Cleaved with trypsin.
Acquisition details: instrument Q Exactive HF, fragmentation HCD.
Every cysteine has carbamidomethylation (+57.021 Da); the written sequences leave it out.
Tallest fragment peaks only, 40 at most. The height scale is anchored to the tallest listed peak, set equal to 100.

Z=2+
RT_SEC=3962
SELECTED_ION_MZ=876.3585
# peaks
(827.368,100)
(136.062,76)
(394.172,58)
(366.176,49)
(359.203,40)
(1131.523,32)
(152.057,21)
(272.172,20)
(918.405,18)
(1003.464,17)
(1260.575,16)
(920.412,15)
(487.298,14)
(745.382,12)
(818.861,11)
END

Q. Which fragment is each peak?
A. y2 +PR 272.172; y3 +S 359.203; y4 +K 487.298; y6 +EE 745.382; y8 +EE 1003.464; y9 +Q 1131.523; y10 +E 1260.575; b4-H3PO4 394.172; p-H3PO4++ 827.368

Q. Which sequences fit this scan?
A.
* (-17.03)-QNS(+79.97)VEQEEEEKSPR - 99%

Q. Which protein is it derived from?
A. Anoctamin (anoh-2, H2L2L3), residues 579 to 592.